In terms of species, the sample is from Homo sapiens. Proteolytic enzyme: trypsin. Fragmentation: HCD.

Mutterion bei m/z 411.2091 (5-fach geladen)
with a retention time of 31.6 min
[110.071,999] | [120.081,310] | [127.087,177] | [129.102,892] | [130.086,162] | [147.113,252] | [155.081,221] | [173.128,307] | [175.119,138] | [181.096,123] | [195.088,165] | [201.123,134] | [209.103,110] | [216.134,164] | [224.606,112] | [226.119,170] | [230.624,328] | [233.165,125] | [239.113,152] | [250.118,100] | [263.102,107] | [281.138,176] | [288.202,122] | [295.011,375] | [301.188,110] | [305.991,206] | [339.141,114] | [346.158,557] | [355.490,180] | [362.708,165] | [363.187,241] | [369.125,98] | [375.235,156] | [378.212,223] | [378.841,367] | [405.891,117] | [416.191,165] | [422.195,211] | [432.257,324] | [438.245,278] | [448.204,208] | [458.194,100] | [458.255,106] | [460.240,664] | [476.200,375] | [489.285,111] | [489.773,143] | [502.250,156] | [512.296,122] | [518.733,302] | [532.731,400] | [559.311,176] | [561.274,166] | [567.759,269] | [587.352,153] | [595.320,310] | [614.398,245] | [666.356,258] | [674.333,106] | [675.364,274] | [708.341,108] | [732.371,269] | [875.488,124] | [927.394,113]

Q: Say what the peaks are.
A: 110.071: Imm-H | 129.102: y1-H2O | 130.086: y1-NH3 | 147.113: y1 | 195.088: b2 | 230.624: y4^2 | 339.141: b4 | 346.158: y3-NH3 | 355.490: b10^3 | 363.187: y3 | 422.195: b12^3 | 438.245: y8^2 | 448.204: a5 | 458.194: b5-H2O | 460.240: y4 | 476.200: b5 | 532.731: b10^2 | 675.364: y6 | 875.488: y8 | 927.394: b9

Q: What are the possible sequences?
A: HGSGHHGAWHISLSKPSEK (0.99)

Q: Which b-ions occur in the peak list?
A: b2, b4, b5, b9, b10 and b12.

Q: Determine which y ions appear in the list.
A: y1, y3, y4, y6 and y8.

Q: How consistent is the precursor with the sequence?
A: The theoretical m/z is 411.2090, which gives an error of +0.3 ppm.